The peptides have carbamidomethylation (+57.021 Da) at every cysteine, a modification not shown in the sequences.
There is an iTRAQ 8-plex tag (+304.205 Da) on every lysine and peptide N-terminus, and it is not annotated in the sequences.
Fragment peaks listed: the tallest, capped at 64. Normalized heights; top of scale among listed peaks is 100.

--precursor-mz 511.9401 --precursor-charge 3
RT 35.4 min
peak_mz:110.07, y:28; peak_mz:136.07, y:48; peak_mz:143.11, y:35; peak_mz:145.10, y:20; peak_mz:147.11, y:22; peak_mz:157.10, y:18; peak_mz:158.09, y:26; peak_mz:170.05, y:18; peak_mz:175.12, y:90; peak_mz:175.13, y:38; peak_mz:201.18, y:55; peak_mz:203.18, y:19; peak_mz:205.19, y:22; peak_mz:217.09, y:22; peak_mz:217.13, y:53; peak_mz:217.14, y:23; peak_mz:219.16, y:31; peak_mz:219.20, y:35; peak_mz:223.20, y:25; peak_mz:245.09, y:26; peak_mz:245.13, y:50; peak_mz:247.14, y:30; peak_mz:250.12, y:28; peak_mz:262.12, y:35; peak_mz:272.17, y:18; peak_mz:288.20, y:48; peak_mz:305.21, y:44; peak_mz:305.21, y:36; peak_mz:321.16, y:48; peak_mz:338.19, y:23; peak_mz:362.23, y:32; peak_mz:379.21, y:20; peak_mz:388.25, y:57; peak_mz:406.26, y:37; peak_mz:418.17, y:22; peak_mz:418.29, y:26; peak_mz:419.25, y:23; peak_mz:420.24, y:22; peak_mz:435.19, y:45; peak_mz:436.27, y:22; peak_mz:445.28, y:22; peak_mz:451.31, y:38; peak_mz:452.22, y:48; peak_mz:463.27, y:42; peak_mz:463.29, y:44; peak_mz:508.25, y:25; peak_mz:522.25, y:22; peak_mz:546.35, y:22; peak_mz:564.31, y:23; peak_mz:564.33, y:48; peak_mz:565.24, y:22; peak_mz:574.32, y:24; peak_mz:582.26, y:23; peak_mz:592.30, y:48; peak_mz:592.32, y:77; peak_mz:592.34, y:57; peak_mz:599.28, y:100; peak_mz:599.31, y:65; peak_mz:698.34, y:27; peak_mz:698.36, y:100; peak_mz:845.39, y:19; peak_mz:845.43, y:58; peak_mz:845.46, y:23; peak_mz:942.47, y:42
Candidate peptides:
* TGEPFVFNYR (99%)
Elemental formula: C65[13C]7H104N17[15N]O19; Theoretical neutral mass: 1532.7930 Da; Matched intensity: 41%; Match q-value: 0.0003; Protein match: Arb2 domain-containing protein (FAM172A, A0ABI7WQM3); Residues whose order the peaks leave open: N8-Y9
Annotated peaks:
698.36	y5
599.28	y4
175.12	y1
592.32	b3
845.43	y6
321.16	y2-17
452.22	y3
564.33	a3
136.07	Y immonium
435.19	y3-17
463.29	b2
305.21	tag ion
942.47	y7
406.26	b1
158.09	y1-17
508.25	internal FVFN
574.32	b3-18
582.26	y4-17
445.28	b2-18

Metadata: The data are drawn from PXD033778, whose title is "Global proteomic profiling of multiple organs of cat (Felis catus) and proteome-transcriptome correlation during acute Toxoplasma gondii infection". Material from Felis catus was analysed. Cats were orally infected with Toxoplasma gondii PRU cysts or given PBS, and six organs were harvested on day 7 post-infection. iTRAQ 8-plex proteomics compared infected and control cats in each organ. Conditions of this sample: time: 7 days post-infection. The enzyme used for digestion was trypsin. The instrument in this experiment was TripleTOF 5600.